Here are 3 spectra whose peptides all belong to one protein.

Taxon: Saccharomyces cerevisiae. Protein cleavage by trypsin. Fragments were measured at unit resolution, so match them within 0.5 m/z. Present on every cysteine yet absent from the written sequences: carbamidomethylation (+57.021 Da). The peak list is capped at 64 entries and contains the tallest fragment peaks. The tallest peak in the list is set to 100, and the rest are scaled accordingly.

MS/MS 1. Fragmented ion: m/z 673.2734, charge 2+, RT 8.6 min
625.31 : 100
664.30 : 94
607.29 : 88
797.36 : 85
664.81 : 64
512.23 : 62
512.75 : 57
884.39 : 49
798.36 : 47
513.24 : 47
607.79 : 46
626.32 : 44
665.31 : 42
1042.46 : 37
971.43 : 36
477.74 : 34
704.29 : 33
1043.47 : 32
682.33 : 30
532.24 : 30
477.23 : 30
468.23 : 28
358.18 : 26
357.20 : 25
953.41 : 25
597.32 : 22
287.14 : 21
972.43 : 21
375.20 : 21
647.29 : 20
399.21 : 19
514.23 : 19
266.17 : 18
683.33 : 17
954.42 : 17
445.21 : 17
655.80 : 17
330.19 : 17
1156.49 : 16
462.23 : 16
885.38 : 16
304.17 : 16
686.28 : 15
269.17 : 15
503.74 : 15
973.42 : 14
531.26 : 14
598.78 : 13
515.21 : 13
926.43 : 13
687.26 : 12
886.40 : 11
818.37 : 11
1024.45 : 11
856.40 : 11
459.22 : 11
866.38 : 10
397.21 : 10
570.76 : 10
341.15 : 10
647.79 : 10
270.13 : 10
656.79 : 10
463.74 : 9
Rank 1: HQMDLGDSSANGN [very strong, 99%]
Assignments:
266.17  b2
287.14  y3-NH3
304.17  y3
357.20  y4-H2O
358.18  y4-NH3
375.20  y4
397.21  b3
445.21  y5-NH3
462.23  y5
512.23  b4
531.26  y6-H2O
532.24  y6-NH3
597.32  a5
607.29  b5-H2O or b12(2+)
625.31  b5
626.32  b5+i
647.29  y7-NH3
682.33  b6
683.33  b6+i
797.36  b7
798.36  b7+i
856.40  a8
866.38  b8-H2O
884.39  b8
885.38  b8+i
953.41  b9-H2O
971.43  b9
972.43  b9+i
1024.45  b10-H2O
1042.46  b10
1156.49  b11

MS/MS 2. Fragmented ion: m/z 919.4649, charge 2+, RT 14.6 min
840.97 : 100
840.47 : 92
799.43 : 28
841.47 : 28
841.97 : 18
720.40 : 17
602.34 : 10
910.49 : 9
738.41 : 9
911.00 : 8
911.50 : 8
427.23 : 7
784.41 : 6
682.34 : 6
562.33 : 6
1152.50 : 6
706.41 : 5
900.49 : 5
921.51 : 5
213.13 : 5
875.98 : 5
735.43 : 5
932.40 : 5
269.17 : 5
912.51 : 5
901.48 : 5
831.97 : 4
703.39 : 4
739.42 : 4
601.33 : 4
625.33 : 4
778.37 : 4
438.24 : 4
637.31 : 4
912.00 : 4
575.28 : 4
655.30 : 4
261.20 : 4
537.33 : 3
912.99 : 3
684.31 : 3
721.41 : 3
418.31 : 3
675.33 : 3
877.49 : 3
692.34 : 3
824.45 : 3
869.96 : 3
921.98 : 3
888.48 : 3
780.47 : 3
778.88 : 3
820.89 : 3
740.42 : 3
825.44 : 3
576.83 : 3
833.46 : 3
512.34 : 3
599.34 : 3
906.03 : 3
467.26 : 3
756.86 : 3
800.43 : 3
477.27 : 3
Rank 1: SAPNGPTISLTPTPNENK [very strong, 99%]
Assignments:
261.20  y2
427.23  b5
601.33  y5
625.33  b7
684.31  y6-H2O
720.40  b8-H2O
738.41  b8
739.42  b8+i
799.43  y7
800.43  y7+i
840.47  y16(2+)
900.49  y8
910.49  precursor-H2O(2+)
921.51  b10-NH3

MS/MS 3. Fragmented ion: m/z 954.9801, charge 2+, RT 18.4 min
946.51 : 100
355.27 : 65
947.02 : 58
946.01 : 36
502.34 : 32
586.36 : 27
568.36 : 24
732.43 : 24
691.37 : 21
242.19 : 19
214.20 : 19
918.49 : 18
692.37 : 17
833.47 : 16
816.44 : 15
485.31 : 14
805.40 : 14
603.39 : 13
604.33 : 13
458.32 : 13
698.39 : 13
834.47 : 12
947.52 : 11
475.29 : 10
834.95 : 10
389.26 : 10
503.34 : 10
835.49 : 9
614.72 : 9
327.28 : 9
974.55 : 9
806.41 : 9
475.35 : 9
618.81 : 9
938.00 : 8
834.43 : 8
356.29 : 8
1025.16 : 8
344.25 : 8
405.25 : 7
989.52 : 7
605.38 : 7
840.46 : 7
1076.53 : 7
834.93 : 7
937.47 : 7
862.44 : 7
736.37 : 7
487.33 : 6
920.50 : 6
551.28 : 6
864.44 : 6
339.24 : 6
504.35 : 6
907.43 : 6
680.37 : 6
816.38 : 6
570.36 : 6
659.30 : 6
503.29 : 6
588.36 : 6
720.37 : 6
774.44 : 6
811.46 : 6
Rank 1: QLLFTETSALNSENVDK [very strong, 99%]
Assignments:
214.20  a2
242.19  b2
327.28  a3
344.25  y3-NH3
355.27  b3
356.29  b3+i
458.32  y4-NH3
475.29  y4
485.31  b4-NH3
502.34  b4
503.29  b4+i
586.36  b5-NH3 or y5-H2O
603.39  b5
604.33  y5
691.37  y6
732.43  b6
805.40  y7
806.41  y7+i
816.44  b7-NH3
833.47  b7
834.43  b7+i
918.49  y8
920.50  b8
946.01  precursor-H2O(2+)
974.55  b9-NH3
989.52  y9
1076.53  y10

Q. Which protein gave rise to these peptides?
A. GTP-binding protein YPT31/YPT8 (YPT31, P38555).

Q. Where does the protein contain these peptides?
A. QLLFTETSALNSENVDK (149-165), HQMDLGDSSANGN (181-193), SAPNGPTISLTPTPNENK (198-215).

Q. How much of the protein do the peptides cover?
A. 22% (48 of 223 residues).